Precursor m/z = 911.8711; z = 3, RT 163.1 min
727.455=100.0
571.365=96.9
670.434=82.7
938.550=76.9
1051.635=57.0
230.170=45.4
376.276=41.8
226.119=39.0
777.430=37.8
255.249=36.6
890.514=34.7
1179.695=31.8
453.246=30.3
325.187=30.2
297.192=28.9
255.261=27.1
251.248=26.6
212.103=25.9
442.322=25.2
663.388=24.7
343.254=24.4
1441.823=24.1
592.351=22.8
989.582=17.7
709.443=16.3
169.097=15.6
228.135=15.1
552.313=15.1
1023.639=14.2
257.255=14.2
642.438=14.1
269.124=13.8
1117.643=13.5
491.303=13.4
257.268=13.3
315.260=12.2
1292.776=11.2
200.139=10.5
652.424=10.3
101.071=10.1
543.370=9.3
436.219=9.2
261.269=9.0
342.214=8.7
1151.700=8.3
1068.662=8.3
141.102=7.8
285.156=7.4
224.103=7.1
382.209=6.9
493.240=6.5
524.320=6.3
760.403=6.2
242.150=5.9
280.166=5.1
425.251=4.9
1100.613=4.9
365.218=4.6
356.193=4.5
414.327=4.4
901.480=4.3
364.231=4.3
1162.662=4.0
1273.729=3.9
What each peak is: 376.276 (y1) | 491.303 (y2) | 592.351 (y3) | 663.388 (y4) | 777.430 (y5) | 890.514 (y6) | 989.582 (y7) | 1117.643 (y8) | 1273.729 (y10) | 1441.823 (y12) | 343.254 (b1) | 442.322 (b2) | 571.365 (b3) | 670.434 (b4) | 727.455 (b5) | 938.550 (b7) | 1051.635 (b8) | 1179.695 (b9) | 1292.776 (b10) | 760.403 (y5-NH3) | 1100.613 (y8-NH3) | 652.424 (b4-H2O) | 709.443 (b5-H2O) | 1162.662 (b9-NH3) | 315.260 (a1) | 414.327 (a2) | 543.370 (a3) | 642.438 (a4) | 1023.639 (a8) | 1151.700 (a9) | 141.102 (internal PA-CO) | 169.097 (internal PA) | 200.139 (internal NL-CO) | 212.103 (internal PN) | 226.119 (internal PAG) | 228.135 (internal NL) | 242.150 (internal LQ) | 269.124 (internal GPN) | 285.156 (internal GVQ) | 325.187 (internal PNL) | 356.193 (internal NLQ) | 382.209 (internal GPNL) | 453.246 (internal PNLQ) | 552.313 (internal PAGVQV) | 101.071 (immonium Q) | 230.170 (cleaved tag)
Putative peptide: [TMT6plex]-IVEVGPNLQIPAGVQVINATDK[TMT6plex]
Chance of being right: 99%
Mods: a TMT 6/10/11-plex tag on the N-terminus and a TMT 6/10/11-plex tag on K22; Precursor error: +2.7 ppm; Explained intensity: 83%; From protein: Dihydropyrimidinase (A0A3Q2CQB2); Precursor neutral mass: 2732.591 Da; Residues whose order the peaks leave open: P6-N7, P11-A12, G13-V14

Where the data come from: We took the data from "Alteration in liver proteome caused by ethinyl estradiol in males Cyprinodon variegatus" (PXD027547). Sample origin: Cyprinodon variegatus. Sample conditions: run type: fraction series; material: liver; sex: male; TMT mix: 5 ethinyl estradiol 100 ng/L pools and 5 solvent control (DMSO) pools; time: 7 days exposure. Digestion enzyme: trypsin. The peptides were measured on LTQ Orbitrap Elite.